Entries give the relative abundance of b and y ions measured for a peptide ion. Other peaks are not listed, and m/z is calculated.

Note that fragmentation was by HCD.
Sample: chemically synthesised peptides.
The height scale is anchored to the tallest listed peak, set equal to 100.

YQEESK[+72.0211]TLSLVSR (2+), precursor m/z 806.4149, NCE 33
175.119 (27.0) "y1"
262.151 (18.1) "y2"
292.129 (43.5) "b2"
361.219 (14.5) "y3"
421.172 (10.4) "b3"
474.303 (6.3) "y4"
550.214 (3.8) "b4"
561.336 (30.1) "y5"
674.420 (21.6) "y6"
775.467 (53.6) "y7"
975.583 (26.1) "y8"
1062.615 (60.7) "y9"
1191.658 (52.1) "y10"
1320.701 (100.0) "y11"

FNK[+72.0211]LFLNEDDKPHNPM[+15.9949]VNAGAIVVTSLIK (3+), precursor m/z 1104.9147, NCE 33
147.113 (11.2) "y1"
187.144 (3.2) "y3²⁺"
260.197 (10.7) "y2"
262.119 (8.7) "b2"
373.281 (6.4) "y3"
460.313 (11.1) "y4"
462.235 (100.0) "b3"
561.361 (13.1) "y5"
575.319 (23.3) "b4"
660.429 (6.6) "y6"
722.387 (6.7) "b5"
759.497 (8.8) "y7"
872.582 (7.0) "y8"
1000.640 (8.0) "y10"
1060.580 (5.6) "y20²⁺"
1071.677 (5.9) "y11"
1182.615 (4.4) "y22²⁺"
1185.563 (34.5) "b20²⁺"
1185.720 (8.9) "y12"
1221.081 (6.7) "b21²⁺"
1239.636 (6.5) "y23²⁺"
1277.623 (4.8) "b22²⁺"
1369.713 (6.3) "y25²⁺"
1431.824 (5.7) "y14"
1528.877 (9.3) "y15"

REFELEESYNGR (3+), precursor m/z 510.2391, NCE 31
175.119 (23.0) "y1"
232.140 (23.8) "y2"
255.127 (5.6) "y4²⁺"
281.635 (3.1) "b4²⁺"
286.151 (8.9) "b2"
298.643 (2.6) "y5²⁺"
338.177 (3.3) "b5²⁺"
346.183 (42.1) "y3"
363.164 (3.1) "y6²⁺"
402.698 (1.3) "b6²⁺"
427.686 (0.1) "y7²⁺"
433.219 (21.5) "b3"
467.219 (0.4) "b7²⁺"
509.247 (47.5) "y4"
562.262 (100.0) "b4"
596.279 (77.1) "y5"
649.288 (0.6) "b10²⁺"
675.346 (74.4) "b5"
725.321 (55.2) "y6"
804.389 (56.9) "b6"
854.364 (15.6) "y7"
933.431 (18.5) "b7"
967.448 (0.7) "y8"
1020.463 (4.1) "b8"

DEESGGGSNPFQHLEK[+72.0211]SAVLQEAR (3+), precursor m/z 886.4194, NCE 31
175.119 (18.3) "y1"
245.077 (100.0) "b2"
246.156 (14.0) "y2"
252.132 (0.2) "y4²⁺"
308.674 (0.9) "y5²⁺"
358.208 (0.7) "y6²⁺"
374.119 (31.5) "b3"
375.199 (13.0) "y3"
437.243 (1.0) "y8²⁺"
461.151 (6.0) "b4"
503.257 (21.7) "y4"
518.173 (1.2) "b5"
575.194 (1.3) "b6"
601.822 (0.9) "y10²⁺"
616.341 (33.6) "y5"
632.216 (1.9) "b7"
715.410 (21.3) "y6"
719.248 (2.6) "b8"
726.894 (11.8) "y12²⁺"
728.310 (0.9) "b14²⁺"
786.447 (17.2) "y7"
790.923 (2.8) "y13²⁺"
792.832 (0.3) "b15²⁺"
833.291 (7.0) "b9"
873.479 (39.3) "y8"
912.984 (53.8) "y15²⁺"
930.344 (1.7) "b10"
970.005 (7.2) "y16²⁺"
1013.521 (7.2) "y17²⁺"
1042.032 (16.0) "y18²⁺"
1070.543 (23.8) "y19²⁺"
1073.595 (10.6) "y9"
1099.053 (29.3) "y20²⁺"
1142.569 (55.0) "y21²⁺"
1202.638 (20.7) "y10"
1207.091 (7.6) "y22²⁺"
1315.722 (11.1) "y11"
1452.781 (16.5) "y12"
1455.614 (0.4) "b14"
1580.839 (1.2) "y13"
1584.656 (1.1) "b15"
1727.907 (1.2) "y14"
1824.960 (1.7) "y15"

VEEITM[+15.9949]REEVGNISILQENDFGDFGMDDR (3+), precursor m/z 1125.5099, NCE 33
175.119 (57.4) "y1"
229.118 (60.6) "b2"
290.146 (85.2) "y2"
358.161 (35.3) "b3"
405.173 (20.9) "y3"
536.213 (13.9) "y4"
567.261 (15.5) "b9²⁺"
593.235 (44.6) "y5"
616.795 (15.5) "b10²⁺"
740.303 (100.0) "y6"
758.869 (26.7) "b13²⁺"
855.330 (18.9) "y7"
912.352 (78.4) "y8"
1004.472 (17.7) "b8"
1059.420 (71.9) "y9"
1133.514 (56.4) "b9"
1174.447 (22.4) "y10"
1232.583 (37.3) "b10"
1288.490 (49.4) "y11"
1289.604 (17.6) "b11"
1403.647 (30.6) "b12"
1417.532 (51.4) "y12"
1545.591 (27.8) "y13"
1603.763 (11.4) "b14"
1658.675 (33.5) "y14"

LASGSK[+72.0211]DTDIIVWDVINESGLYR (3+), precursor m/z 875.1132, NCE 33
175.119 (100.0) "y1"
272.160 (24.9) "b3"
595.320 (26.7) "y5"
838.405 (97.8) "y7"
947.432 (32.0) "b9"
951.489 (68.0) "y8"
1050.558 (29.7) "y9"
1060.516 (57.7) "b10"
1165.585 (40.1) "y10"
1173.600 (50.1) "b11"
1351.664 (41.9) "y11"

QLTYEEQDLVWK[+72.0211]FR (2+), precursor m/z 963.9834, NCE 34
175.119 (100.0) "y1"
242.150 (16.4) "b2"
506.261 (7.7) "b4"
708.383 (25.0) "y4"
920.535 (16.3) "y6"
1292.663 (20.5) "y9"
1421.706 (13.5) "y10"
1685.817 (12.2) "y12"

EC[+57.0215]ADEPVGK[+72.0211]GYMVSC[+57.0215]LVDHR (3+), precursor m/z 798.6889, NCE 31
175.119 (98.2) "y1"
312.178 (100.0) "y2"
361.118 (1.7) "b3"
427.205 (48.9) "y3"
476.145 (3.3) "b4"
526.273 (24.1) "y4"
639.357 (19.1) "y5"
705.289 (1.6) "b12²⁺"
798.339 (4.6) "b14²⁺"
886.420 (11.3) "y7"
984.431 (15.3) "b17²⁺"
985.488 (11.9) "y8"
1052.993 (4.7) "y18²⁺"
1116.529 (6.3) "y9"
1133.008 (7.4) "y19²⁺"
1536.730 (1.5) "y12"

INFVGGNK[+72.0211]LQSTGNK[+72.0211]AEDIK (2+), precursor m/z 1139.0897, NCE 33
147.113 (16.9) "y1"
228.134 (100.0) "b2"
260.197 (23.8) "y2"
375.203 (63.5) "b3"
375.224 (10.7) "y3"
504.266 (17.6) "y4"
575.304 (17.9) "y5"
702.357 (8.4) "b7"
775.420 (8.9) "y6"
889.463 (9.7) "y7"
902.458 (7.8) "y16²⁺"
902.473 (7.8) "b8"
946.484 (26.8) "y8"
1047.532 (35.0) "y9"
1134.564 (62.9) "y10"
1143.616 (7.2) "b10"
1262.622 (25.9) "y11"
1375.706 (34.1) "y12"
1575.822 (9.4) "y13"
1803.908 (25.6) "y16"

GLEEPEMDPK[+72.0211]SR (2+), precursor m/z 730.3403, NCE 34
171.113 (33.2) "b2"
175.119 (3.4) "y1"
262.151 (3.2) "y2"
300.155 (16.6) "b3"
429.198 (3.5) "b4"
462.267 (1.0) "y3"
516.245 (26.6) "y8²⁺"
526.251 (0.5) "b5"
559.320 (80.5) "y4"
655.293 (0.8) "b6"
674.347 (12.7) "y5"
805.387 (18.1) "y6"
901.361 (7.0) "b8"
934.430 (12.2) "y7"
1031.483 (100.0) "y8"
1160.525 (9.8) "y9"
1289.568 (3.6) "y10"

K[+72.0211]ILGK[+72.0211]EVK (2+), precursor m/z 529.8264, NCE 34
147.113 (8.0) "y1"
246.181 (6.9) "y2"
288.174 (0.4) "y4²⁺"
314.207 (15.9) "b2"
373.226 (0.4) "y6²⁺"
375.224 (5.1) "y3"
427.292 (4.2) "b3"
484.313 (1.0) "b4"
575.340 (4.9) "y4"
632.361 (31.5) "y5"
684.429 (0.8) "b5"
745.445 (100.0) "y6"
813.472 (0.6) "b6"
858.529 (22.4) "y7"